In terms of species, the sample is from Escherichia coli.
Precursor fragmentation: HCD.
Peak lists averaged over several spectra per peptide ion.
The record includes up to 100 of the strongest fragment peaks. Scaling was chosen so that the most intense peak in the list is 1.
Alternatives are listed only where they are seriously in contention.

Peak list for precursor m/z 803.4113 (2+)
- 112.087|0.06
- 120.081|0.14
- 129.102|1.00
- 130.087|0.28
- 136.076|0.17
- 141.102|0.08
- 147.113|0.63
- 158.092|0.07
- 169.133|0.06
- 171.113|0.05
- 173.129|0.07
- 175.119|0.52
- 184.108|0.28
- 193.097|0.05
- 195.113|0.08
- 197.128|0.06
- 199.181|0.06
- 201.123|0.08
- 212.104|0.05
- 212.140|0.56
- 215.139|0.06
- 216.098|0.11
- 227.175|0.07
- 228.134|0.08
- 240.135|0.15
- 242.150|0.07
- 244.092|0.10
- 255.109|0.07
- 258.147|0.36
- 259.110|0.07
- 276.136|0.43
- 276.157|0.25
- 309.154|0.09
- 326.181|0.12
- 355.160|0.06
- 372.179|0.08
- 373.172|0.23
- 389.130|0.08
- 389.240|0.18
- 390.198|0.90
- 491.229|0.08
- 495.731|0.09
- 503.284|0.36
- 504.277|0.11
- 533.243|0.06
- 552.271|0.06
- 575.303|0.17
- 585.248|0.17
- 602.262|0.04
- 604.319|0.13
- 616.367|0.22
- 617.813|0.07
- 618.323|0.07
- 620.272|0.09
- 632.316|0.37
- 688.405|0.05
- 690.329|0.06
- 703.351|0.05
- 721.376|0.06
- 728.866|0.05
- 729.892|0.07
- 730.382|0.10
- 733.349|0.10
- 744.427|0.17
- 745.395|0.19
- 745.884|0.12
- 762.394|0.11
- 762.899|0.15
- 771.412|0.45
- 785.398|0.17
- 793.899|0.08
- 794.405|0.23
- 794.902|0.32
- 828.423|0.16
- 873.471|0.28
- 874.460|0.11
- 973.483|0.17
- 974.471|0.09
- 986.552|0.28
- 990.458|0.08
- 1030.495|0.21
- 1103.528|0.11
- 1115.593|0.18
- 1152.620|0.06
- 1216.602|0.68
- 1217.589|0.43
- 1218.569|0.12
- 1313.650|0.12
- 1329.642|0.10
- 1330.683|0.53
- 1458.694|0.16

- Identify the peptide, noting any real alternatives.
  {"M(+15.99)KNTELEQLINEK": 0.99}

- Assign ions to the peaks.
  y1-H2O at 129.10, y3 at 390.20, b10 at 1216.60, y1 at 147.11, b2-CH4SO at 212.14, b11 at 1330.68, p-CH4SO++ at 771.41, b2 at 276.14, b10 13C at 1217.59, y4 at 503.28, y2-H2O at 258.15, p-NH3++ at 794.90, y1-NH3 at 130.09, y7 at 873.47, y8 at 986.55, y2 at 276.16, y3-NH3 at 373.17, p-H2O++ at 794.41, y5 at 616.37, y9 at 1115.59, y6 at 744.43, b3-CH4SO at 326.18, b11-NH3 at 1313.65, b9 at 1103.53, int NT at 216.10, y7 13C at 874.46, b6 at 733.35, int NE at 244.09, y12++ 13C at 730.38, b5 at 620.27, b8++ at 495.73, b8 at 990.46, int IN at 228.13, int ELE at 372.18, b4 at 491.23, y12++ at 729.89, int LI at 227.18, int QL at 242.15, b2-NH3 at 259.11, b9++ at 552.27, int LI-CO at 199.18, b10-CH4SO at 1152.62, b5-H2O at 602.26